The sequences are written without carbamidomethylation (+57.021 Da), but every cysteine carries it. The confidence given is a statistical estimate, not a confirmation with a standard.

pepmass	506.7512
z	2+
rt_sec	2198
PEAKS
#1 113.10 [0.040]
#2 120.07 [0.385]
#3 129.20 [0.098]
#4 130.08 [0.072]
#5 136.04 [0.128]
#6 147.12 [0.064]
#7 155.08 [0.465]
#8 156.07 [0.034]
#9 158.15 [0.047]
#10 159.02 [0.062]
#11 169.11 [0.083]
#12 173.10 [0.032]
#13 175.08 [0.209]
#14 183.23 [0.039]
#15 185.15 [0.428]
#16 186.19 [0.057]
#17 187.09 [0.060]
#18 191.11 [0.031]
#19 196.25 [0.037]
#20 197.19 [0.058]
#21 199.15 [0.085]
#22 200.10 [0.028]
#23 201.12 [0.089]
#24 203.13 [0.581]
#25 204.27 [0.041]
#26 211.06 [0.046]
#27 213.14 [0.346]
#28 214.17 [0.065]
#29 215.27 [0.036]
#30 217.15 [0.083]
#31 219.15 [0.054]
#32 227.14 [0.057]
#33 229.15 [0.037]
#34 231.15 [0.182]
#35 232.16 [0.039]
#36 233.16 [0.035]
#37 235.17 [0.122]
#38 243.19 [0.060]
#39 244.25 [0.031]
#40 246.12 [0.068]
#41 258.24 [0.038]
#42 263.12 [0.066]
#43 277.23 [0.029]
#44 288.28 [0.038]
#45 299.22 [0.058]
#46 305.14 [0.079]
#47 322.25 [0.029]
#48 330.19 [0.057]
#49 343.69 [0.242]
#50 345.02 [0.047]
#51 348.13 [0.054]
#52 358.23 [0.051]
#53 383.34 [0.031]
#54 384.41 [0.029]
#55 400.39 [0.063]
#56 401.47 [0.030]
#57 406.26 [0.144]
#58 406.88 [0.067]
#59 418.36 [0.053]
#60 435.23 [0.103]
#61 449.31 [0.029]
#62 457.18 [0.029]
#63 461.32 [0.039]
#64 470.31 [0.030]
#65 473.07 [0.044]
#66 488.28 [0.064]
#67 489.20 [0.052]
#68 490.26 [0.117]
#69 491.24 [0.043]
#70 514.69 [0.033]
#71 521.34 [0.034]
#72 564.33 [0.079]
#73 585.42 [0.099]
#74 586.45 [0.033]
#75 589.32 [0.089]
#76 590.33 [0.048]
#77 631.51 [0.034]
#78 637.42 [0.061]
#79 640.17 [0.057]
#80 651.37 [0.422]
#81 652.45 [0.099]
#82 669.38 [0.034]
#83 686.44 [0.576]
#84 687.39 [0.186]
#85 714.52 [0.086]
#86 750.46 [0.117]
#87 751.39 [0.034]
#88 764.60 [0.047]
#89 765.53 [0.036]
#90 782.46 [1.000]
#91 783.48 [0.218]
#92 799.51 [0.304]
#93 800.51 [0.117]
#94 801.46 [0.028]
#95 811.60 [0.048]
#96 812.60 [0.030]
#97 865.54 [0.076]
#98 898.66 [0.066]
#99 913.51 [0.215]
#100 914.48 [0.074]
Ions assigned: 175.08 [y1+]; 322.25 [y2+]; 435.23 [y3+]; 564.33 [y4+]; 651.37 [y5+]; 782.46 [y6+]; 913.51 [y7+]; 231.15 [b2+]; 449.31 [b4+]; 158.15 [y1-NH3+]; 213.14 [b2-H2O+]; 203.13 [a2+]; 120.07 [Imm-F]; 652.45 [y5+ 13C]; 783.48 [y6+ 13C]; 914.48 [y7+ 13C]
Proposed peptide: VMMSELFR 99%
Modified residues: none | Calculated monoisotopic mass: 1011.4882 Da | Error: -0.3 ppm | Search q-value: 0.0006 | Measured neutral mass: 1011.488 Da | Order not shown by the fragments: none

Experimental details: Source organism: Buchnera aphidicola str. APS (Acyrthosiphon pisum). Sample conditions: strain: APS (symbiont of Acyrthosiphon pisum); material: Buchnera cells isolated from pea aphids; host: Acyrthosiphon pisum line LSR1, 4th instar. Digestion: trypsin. Instrument = Orbitrap Fusion. Expect fragment mass errors of up to 0.5 m/z.